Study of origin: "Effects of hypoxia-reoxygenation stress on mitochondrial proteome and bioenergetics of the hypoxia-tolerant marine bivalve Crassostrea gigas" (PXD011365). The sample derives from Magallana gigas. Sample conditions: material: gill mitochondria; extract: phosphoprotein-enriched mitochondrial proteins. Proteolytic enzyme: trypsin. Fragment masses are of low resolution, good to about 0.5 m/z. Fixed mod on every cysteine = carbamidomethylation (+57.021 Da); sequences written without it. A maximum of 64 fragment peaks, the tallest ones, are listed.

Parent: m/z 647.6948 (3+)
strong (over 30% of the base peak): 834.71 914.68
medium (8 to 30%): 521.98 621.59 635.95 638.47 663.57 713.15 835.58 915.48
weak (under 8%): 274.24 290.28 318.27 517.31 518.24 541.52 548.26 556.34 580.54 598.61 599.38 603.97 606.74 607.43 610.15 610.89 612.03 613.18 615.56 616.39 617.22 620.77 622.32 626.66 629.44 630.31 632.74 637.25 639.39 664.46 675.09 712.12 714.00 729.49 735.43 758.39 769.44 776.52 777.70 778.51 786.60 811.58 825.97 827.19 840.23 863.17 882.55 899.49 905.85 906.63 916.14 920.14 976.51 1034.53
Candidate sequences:
- ICNEVIAVKPDLVITEK [almost certain]
PTMs: only the fixed ones; Elemental formula: C86H149N21O27S; Calculated monoisotopic mass: 1940.0652 Da; Intensity explained: 45%; Bond coverage: 5 of 16; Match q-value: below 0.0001; Observed mass: 1940.063 Da
Peak assignments:
| m/z | ion |
|---|---|
| 834.71 | y15^2+ |
| 914.68 | y16^2+ or y8 |
| 521.98 | y9^2+ |
| 663.57 | y12^2+ |
| 713.15 | y13^2+ |
| 274.24 | b2 |
| 616.39 | b5 |
| 899.49 | b8 |
| 517.31 | b4 |
| 729.49 | b6 |